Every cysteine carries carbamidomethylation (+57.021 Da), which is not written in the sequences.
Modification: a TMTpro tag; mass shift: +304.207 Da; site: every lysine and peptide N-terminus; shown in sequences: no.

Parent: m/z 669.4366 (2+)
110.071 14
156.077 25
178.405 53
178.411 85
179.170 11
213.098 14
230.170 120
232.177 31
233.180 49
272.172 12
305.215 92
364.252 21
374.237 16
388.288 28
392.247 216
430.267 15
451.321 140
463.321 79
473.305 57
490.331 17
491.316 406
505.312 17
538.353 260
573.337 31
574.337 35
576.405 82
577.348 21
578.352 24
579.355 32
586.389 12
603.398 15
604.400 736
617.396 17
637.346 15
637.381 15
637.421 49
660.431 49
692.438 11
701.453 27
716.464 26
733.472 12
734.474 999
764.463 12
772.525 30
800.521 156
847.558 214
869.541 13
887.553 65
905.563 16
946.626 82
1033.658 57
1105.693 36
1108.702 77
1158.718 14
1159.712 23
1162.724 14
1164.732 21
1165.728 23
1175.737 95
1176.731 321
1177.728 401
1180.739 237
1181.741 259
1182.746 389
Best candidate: SVLPVSK
How sure: almost certain
Elemental formula: C49[13C]14H110N10[15N]4O16; Theoretical neutral mass: 1336.8575 Da; Error: +0.8 ppm; Intensity explained: 58%; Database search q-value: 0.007; Residues whose order the peaks leave open: none
Peak assignments: 305.215: cleaved tag; 364.252: a1; 392.247: b1; 451.321: y1; 463.321: a2; 473.305: b2-H2O; 491.316: b2; 538.353: y2; 576.405: a3; 586.389: b3-H2O; 604.400: b3; 637.421: y3; 660.431: prec-H2O++; 701.453: b4; 716.464: y4-H2O; 734.474: y4; 772.525: a5; 800.521: b5; 847.558: y5; 869.541: b6-H2O; 887.553: b6; 946.626: y6

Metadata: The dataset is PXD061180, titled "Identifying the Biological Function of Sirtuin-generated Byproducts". Species: Homo sapiens. Sample details: strain: HCT116; material: cell lysate; extract: soluble fraction after 48-58 °C heat gradient; multiplexed treatments: water control, O-acetyl-ADP-ribose, ADP-ribose, nicotinamide, NAD, AMP (1 mM each). Protease: trypsin. Instrument used: Orbitrap Fusion Lumos. Fragmentation used: HCD.